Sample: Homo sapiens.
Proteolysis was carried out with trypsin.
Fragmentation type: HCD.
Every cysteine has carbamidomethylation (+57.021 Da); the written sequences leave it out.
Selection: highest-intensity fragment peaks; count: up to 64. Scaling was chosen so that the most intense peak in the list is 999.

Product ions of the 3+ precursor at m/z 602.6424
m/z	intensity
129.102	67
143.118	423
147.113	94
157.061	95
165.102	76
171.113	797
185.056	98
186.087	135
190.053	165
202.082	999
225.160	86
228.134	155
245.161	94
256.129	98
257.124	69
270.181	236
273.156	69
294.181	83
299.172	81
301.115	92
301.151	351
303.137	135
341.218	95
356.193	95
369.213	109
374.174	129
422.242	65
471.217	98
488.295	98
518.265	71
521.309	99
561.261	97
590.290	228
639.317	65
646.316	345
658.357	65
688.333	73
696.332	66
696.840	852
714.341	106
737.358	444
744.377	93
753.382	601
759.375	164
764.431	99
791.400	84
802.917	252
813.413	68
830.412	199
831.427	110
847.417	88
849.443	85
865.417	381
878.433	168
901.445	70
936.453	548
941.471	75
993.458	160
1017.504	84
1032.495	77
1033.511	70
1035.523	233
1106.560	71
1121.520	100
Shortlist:
1) SNVLTGLQDSSTDNRAK, probability 0.90
PTMs: none; Source protein: E3 SUMO-protein ligase CBX4 (CBX4, O00257); Position in protein: 90-106; Precursor neutral mass: 1804.905 Da
Identified fragments: 147.113 = y1, 488.295 = y4, 791.400 = y7, 878.433 = y8, 993.458 = y9, 1121.520 = y10, 561.261 = y10^2, 646.316 = y12^2, 696.840 = y13^2, 753.382 = y14^2, 802.917 = y15^2, 202.082 = b2, 301.151 = b3, 129.102 = y1-H2O, 744.377 = y14-H2O^2, 185.056 = b2-NH3, 273.156 = a3, 143.118 = internal GL-CO, 171.113 = internal GL, 299.172 = internal GLQ